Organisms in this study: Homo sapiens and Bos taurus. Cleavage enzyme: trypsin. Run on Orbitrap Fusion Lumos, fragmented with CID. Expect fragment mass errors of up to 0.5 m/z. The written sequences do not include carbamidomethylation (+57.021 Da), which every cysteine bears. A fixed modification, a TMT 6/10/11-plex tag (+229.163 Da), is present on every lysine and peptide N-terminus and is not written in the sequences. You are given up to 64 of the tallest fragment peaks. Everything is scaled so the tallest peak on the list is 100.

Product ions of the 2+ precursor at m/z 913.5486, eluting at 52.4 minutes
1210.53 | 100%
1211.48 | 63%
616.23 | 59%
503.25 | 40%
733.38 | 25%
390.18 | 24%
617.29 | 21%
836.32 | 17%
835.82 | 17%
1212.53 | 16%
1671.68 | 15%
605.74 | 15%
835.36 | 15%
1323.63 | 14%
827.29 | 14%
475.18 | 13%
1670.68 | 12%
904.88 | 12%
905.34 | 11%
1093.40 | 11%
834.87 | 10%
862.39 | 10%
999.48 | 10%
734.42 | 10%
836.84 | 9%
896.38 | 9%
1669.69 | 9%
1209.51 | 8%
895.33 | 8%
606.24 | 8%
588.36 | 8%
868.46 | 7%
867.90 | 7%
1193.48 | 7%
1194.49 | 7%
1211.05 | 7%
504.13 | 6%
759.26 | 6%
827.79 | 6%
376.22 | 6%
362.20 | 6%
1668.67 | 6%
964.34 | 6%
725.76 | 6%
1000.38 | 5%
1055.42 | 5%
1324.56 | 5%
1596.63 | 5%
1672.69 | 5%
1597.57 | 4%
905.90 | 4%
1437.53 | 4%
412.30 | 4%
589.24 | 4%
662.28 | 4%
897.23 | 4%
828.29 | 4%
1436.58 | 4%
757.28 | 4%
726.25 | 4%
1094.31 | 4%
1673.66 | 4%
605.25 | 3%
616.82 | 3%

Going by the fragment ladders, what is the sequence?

The precursor has m/z 913.5486 and charge 2+, which gives a neutral mass of 1825.083 Da.

In the y series, reading runs from the C-terminus and begins at water plus a proton (19.018):
y1 376.22: +357.20 = K(+229.16)
y2 733.38: +357.16 = K(+229.16)
y3 862.39: +129.01 = E
y4 999.48: +137.09 = H
y6 1210.53: +211.05 = a gap that could be N + P
y7 1323.63: +113.10 = L/I
Difference between MH+ and the last y ion: 502.46 = a gap that could be C(+57.02) + L/I, or S + W, after taking off the terminal +229.16

For the b series, read from the N-terminus and start from a proton (1.007):
b1 390.18: +389.17 = C(+57.02) with the terminal +229.16
b2 503.25: +113.07 = L/I
b3 616.23: +112.98 = L/I
b5 827.29: +211.06 = a gap that could be N + P
b6 964.34: +137.05 = H
b7 1093.40: +129.06 = E
Remaining mass between the last b ion and MH+ - H2O: 714.68 = possibly K(+229.16) + K(+229.16)

Sequence with mass gaps: CLL<gap 211.06>HEKK. I and L are not distinguished.

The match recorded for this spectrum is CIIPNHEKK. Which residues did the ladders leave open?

The gap of 211.06 is PN, calculated 211.096.
Whole peptide: calculated 1825.085 Da, measured 1825.083.

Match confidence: near certain, 99%
Fragment matches: 362.20 -> a1, 376.22 -> y1, 390.18 -> b1, 475.18 -> a2, 503.25 -> b2, 504.13 -> b2+i, 588.36 -> a3, 605.74 -> y6²⁺, 616.23 -> b3, 662.28 -> y7²⁺, 725.76 -> b8²⁺, 733.38 -> y2, 734.42 -> y2+i, 827.29 -> b5, 862.39 -> y3, 905.34 -> precursor-NH3²⁺, 964.34 -> b6, 999.48 -> y4, 1000.38 -> y4+i, 1093.40 -> b7, 1094.31 -> b7+i, 1193.48 -> y6-NH3, 1210.53 -> y6, 1323.63 -> y7, 1324.56 -> y7+i